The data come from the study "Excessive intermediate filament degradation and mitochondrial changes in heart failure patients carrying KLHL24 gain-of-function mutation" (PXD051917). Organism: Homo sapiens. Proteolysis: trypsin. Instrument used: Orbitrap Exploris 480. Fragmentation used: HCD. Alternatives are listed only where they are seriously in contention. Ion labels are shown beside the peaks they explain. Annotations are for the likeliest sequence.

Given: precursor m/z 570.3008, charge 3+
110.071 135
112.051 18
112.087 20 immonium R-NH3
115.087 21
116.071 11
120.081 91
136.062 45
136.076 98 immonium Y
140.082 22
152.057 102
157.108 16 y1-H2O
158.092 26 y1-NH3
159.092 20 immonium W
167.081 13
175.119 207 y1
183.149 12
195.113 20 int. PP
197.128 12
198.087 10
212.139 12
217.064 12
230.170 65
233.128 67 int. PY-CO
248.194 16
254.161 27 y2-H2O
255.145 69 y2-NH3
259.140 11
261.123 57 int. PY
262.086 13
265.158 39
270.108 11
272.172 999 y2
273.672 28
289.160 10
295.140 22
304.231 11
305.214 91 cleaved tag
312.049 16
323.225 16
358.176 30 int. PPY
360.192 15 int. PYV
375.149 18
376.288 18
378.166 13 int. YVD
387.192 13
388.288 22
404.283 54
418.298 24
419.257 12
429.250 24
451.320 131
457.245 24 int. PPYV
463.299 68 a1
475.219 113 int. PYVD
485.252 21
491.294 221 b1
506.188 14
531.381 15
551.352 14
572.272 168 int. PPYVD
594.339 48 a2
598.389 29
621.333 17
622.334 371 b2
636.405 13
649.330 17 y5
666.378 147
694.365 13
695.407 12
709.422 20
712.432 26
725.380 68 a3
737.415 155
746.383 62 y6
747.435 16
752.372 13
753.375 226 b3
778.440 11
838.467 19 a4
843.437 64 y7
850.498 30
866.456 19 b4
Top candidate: [TMTpro]-WMMIPPYVDPR
Probability correct: 99%
PTMs: a TMTpro tag on the N-terminus | Formula: C74[13C]7H122N16[15N]2O18S2 | Monoisotopic mass: 1707.8801 Da | Mass error: +0.2 ppm | Explained intensity: 66% | Precursor neutral mass: 1707.881 Da | Order taken from the database: Y7-D9